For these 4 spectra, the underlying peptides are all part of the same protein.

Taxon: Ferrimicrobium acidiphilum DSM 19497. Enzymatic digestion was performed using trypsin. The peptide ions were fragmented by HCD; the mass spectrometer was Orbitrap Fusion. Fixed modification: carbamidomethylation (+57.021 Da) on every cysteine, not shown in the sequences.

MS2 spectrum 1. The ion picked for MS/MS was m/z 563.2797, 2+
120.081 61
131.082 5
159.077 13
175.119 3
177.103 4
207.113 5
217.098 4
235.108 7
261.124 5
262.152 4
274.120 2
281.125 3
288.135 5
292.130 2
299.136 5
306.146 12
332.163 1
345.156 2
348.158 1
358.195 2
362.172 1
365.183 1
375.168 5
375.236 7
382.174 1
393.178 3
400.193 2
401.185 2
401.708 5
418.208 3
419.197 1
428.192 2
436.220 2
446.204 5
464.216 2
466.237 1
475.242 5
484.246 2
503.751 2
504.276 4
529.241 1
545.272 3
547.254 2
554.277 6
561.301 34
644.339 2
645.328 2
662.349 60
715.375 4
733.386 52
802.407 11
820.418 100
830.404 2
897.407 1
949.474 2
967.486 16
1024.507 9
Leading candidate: TGFSATGELSR
Posterior probability: 99%
Interpreted peaks:
* 120.081 = F immonium
* 131.082 = a2
* 159.077 = b2
* 175.119 = y1
* 207.113 = int. FS-CO
* 217.098 = int. FS-H2O
* 235.108 = int. FS
* 262.152 = y2
* 274.120 = int. GFS-H2O
* 288.135 = b3-H2O
* 292.130 = int. GFS
* 306.146 = b3
* 358.195 = y7-H2O++
* 365.183 = a4
* 375.168 = b4-H2O
* 375.236 = y3
* 393.178 = b4
* 401.708 = y8-H2O++
* 436.220 = a5
* 446.204 = b5-H2O
* 464.216 = b5
* 475.242 = y9-H2O++
* 484.246 = y9++
* 503.751 = y10-H2O++
* 504.276 = y4
* 547.254 = b6-H2O
* 554.277 = precursor-H2O++
* 561.301 = y5
* 644.339 = y6-H2O
* 645.328 = y6-NH3
* 662.349 = y6
* 715.375 = y7-H2O
* 733.386 = y7
* 802.407 = y8-H2O
* 820.418 = y8
* 949.474 = y9-H2O
* 967.486 = y9
* 1024.507 = y10

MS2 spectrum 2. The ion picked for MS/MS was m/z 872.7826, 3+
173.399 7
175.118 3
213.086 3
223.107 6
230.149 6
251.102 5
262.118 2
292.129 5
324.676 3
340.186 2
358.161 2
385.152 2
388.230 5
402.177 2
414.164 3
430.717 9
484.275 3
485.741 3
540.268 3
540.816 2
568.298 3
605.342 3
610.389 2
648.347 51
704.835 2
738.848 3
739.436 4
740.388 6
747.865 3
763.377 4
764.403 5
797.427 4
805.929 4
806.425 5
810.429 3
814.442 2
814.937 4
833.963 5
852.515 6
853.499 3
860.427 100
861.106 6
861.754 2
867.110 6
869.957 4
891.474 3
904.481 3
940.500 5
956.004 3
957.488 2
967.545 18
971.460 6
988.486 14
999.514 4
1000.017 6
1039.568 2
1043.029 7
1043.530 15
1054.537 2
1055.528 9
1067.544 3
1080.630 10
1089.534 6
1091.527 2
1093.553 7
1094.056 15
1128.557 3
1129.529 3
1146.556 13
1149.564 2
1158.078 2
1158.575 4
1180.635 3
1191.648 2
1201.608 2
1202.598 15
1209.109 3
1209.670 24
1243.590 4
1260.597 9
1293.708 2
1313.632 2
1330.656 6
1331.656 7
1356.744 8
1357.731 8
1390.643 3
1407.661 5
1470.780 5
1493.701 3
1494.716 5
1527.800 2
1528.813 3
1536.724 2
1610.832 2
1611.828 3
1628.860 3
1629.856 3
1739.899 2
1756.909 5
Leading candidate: GITKPIELDLEFNGTQPDPYGGVR
Posterior probability: 99%
Interpreted peaks:
* 175.118 = y1
* 213.086 = int. PD
* 230.149 = int. TK
* 262.118 = int. FN
* 324.676 = y6++
* 340.186 = int. PIE
* 358.161 = int. ELD
* 388.230 = y4
* 430.717 = y8++
* 484.275 = b9++
* 485.741 = y9-H2O++
* 540.816 = b10++
* 568.298 = int. PIELD
* 605.342 = b11++
* 610.389 = b6
* 648.347 = y6
* 739.436 = b7
* 763.377 = y7
* 764.403 = b14++
* 805.929 = b15-H2O++
* 806.425 = b15-NH3++
* 814.937 = b15++
* 852.515 = b8
* 860.427 = y8
* 867.110 = precursor-NH3+++
* 869.957 = b16-H2O++
* 967.545 = b9
* 971.460 = y9-NH3
* 988.486 = y9
* 1080.630 = b10
* 1089.534 = y10
* 1128.557 = y11-H2O
* 1129.529 = y11-NH3
* 1146.556 = y11
* 1191.648 = b11-H2O
* 1209.670 = b11
* 1260.597 = y12
* 1356.744 = b12
* 1390.643 = y13-NH3
* 1407.661 = y13
* 1470.780 = b13
* 1527.800 = b14
* 1528.813 = b14 M+1
* 1536.724 = y14
* 1610.832 = b15-H2O
* 1611.828 = b15-NH3
* 1628.860 = b15
* 1629.856 = b15 M+1
* 1739.899 = b16-NH3
* 1756.909 = b16
Probable co-eluting peptide: EATETSSEDPLYILYTSGTTGRPK/3 at m/z 872.76, with y9 904.481, y10 1067.544, y11 1180.635, y12 1293.708

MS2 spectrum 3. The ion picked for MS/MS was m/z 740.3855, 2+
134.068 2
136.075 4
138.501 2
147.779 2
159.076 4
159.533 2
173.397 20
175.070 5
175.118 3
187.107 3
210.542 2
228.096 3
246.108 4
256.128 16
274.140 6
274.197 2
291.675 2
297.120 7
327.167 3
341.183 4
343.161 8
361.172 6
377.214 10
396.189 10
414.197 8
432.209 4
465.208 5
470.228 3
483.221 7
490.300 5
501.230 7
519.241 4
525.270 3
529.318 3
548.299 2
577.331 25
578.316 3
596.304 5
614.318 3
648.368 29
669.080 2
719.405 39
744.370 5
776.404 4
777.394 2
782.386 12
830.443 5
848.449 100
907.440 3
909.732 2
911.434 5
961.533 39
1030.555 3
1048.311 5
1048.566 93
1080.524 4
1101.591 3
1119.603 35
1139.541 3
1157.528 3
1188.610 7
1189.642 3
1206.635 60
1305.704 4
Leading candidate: SSVSASIEAASITTR
Posterior probability: 99%
Interpreted peaks:
* 159.076 = int. SA
* 175.070 = b2
* 175.118 = y1
* 187.107 = int. SV
* 228.096 = int. SAS-H2O
* 246.108 = int. SAS
* 256.128 = b3-H2O
* 274.140 = b3
* 343.161 = b4-H2O
* 361.172 = b4
* 377.214 = y3
* 414.197 = b5-H2O
* 432.209 = b5
* 490.300 = y4
* 501.230 = b6-H2O
* 519.241 = b6
* 577.331 = y5
* 614.318 = b7-H2O
* 648.368 = y6
* 719.405 = y7
* 830.443 = y8-H2O
* 848.449 = y8
* 961.533 = y9
* 1030.555 = y10-H2O
* 1048.566 = y10
* 1101.591 = y11-H2O
* 1119.603 = y11
* 1206.635 = y12
* 1305.704 = y13

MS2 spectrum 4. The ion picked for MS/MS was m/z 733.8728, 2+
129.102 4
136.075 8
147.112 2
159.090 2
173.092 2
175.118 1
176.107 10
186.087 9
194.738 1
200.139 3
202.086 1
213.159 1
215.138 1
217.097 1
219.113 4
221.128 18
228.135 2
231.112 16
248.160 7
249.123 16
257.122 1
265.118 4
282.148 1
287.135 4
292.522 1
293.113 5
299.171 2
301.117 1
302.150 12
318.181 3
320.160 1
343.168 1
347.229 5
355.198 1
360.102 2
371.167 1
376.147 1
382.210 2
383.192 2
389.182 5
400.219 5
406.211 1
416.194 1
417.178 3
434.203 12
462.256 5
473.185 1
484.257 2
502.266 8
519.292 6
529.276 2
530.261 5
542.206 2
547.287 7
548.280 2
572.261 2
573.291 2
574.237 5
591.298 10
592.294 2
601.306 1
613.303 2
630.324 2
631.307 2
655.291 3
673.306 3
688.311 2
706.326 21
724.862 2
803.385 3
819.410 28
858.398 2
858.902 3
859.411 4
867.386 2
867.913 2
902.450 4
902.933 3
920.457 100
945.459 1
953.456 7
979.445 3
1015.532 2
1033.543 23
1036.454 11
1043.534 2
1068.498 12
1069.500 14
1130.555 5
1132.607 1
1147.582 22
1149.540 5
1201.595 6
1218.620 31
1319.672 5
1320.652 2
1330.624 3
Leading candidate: FTANITIDEDVTK
Posterior probability: 99%
Interpreted peaks:
* 129.102 = y1-H2O
* 147.112 = y1
* 173.092 = int. TA
* 186.087 = int. AN
* 200.139 = int. NI-CO
* 215.138 = int. IT
* 221.128 = a2
* 228.135 = int. NI
* 231.112 = b2-H2O
* 248.160 = y2
* 249.123 = b2
* 287.135 = int. TAN
* 299.171 = int. ANI
* 302.150 = b3-H2O
* 320.160 = b3
* 347.229 = y3
* 360.102 = int. DED
* 400.219 = int. TANI
* 406.211 = a4
* 416.194 = b4-H2O
* 417.178 = b4-NH3
* 434.203 = b4
* 462.256 = y4
* 473.185 = int. IDED
* 519.292 = a5
* 529.276 = b5-H2O
* 530.261 = b5-NH3
* 547.287 = b5
* 573.291 = y5-H2O
* 591.298 = y5
* 601.306 = y11-NH3++
* 630.324 = b6-H2O
* 631.307 = b6-NH3
* 688.311 = y6-H2O
* 706.326 = y6
* 724.862 = precursor-H2O++
* 819.410 = y7
* 859.411 = b8-NH3
* 902.450 = y8-H2O
* 920.457 = y8
* 1015.532 = y9-H2O
* 1033.543 = y9
* 1130.555 = y10-NH3
* 1147.582 = y10
* 1218.620 = y11
* 1319.672 = y12

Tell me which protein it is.
Protein YceI (yceI, A0A0D8FS63).

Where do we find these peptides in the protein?
FTANITIDEDVTK (44-56), SSVSASIEAASITTR (57-71), GITKPIELDLEFNGTQPDPYGGVR (117-140), TGFSATGELSR (141-151).

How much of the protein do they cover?
63 of its 184 residues (34%).